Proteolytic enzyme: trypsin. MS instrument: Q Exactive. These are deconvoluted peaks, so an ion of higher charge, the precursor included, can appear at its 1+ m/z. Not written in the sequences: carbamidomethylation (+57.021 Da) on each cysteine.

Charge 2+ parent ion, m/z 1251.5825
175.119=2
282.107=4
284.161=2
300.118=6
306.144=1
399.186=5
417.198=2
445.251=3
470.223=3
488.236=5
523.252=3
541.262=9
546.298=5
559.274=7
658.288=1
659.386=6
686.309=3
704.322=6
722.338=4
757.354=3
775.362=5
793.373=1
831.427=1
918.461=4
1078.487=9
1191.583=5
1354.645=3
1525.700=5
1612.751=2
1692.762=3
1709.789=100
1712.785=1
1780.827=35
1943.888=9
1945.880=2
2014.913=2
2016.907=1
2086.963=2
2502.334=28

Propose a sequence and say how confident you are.
DTTVAAYAPSGNYICSGDITGNVR (0.99)

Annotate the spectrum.
- y1, 175.119
- b3-H2O, 300.118
- int(AAY), 306.144
- b4-H2O, 399.186
- b4, 417.198
- y4, 445.251
- b5-H2O, 470.223
- b5, 488.236
- b6-H2O, 541.262
- y5, 546.298
- b6, 559.274
- y6, 659.386
- b7-H2O, 704.322
- b7, 722.338
- b8-H2O, 775.362
- b8, 793.373
- y8, 831.427
- y9, 918.461
- y10, 1078.487
- y11, 1191.583
- y12, 1354.645
- y14, 1525.700
- y15, 1612.751
- y16-NH3, 1692.762
- y16, 1709.789
- y17, 1780.827
- y18, 1943.888
- y19, 2014.913